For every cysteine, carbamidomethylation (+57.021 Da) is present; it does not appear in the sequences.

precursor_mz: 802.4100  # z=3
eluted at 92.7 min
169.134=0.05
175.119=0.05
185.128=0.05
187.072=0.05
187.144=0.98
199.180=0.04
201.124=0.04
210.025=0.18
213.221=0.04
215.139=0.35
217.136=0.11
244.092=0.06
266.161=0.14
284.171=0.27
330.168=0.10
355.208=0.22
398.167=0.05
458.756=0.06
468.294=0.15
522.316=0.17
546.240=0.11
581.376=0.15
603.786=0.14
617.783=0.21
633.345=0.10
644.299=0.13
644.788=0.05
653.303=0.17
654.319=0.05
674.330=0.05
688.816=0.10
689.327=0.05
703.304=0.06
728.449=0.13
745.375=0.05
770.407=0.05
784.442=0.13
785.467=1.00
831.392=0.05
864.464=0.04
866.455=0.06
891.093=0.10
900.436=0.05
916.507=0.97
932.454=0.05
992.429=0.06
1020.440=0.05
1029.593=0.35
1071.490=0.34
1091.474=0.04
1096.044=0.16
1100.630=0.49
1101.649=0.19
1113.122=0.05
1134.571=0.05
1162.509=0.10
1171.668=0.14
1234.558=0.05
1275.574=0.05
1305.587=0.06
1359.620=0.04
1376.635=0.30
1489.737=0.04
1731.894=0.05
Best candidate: TLDDTKPEGNYAAIMGFILAHK
Confidence: 0.99
Mods: none
Calculated mass: 2404.2097 Da
Error: -0.6 ppm
Explained intensity: 78%
Protein match: Amine oxidase [flavin-containing] B (MAOB, P27338)
Protein positions: 327-348
Taxon: Homo sapiens
Precursor neutral mass: 2404.208 Da
Explained peaks: 185.128 = AI internal; 187.072 = EG internal; 187.144 = a2; 215.139 = b2; 266.161 = y2-H2O; 284.171 = y2; 330.168 = b3; 355.208 = y3; 398.167 = PEGN internal; 458.756 = y8++; 468.294 = y4; 546.240 = b5; 581.376 = y5; 617.783 = b11++; 644.299 = b12-H2O++; 644.788 = b12-NH3++; 653.303 = b12++; 674.330 = b6; 688.816 = b13++; 728.449 = y6; 785.467 = y7; 866.455 = y16++; 900.436 = b8; 916.507 = y8; 1029.593 = y9; 1071.490 = b10; 1096.044 = y20++; 1100.630 = y10; 1171.668 = y11; 1234.558 = b11; 1305.587 = b12; 1359.620 = b13-NH3; 1376.635 = b13; 1489.737 = b14; 1731.894 = y16

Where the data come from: organism=Homo sapiens. Sample details: material: lung tissue; clinical group: adjacent non-malignant lung tissue; method: nanoLC-MS/MS, Q Exactive Plus, data-dependent, label-free. Note that fragmentation was by HCD.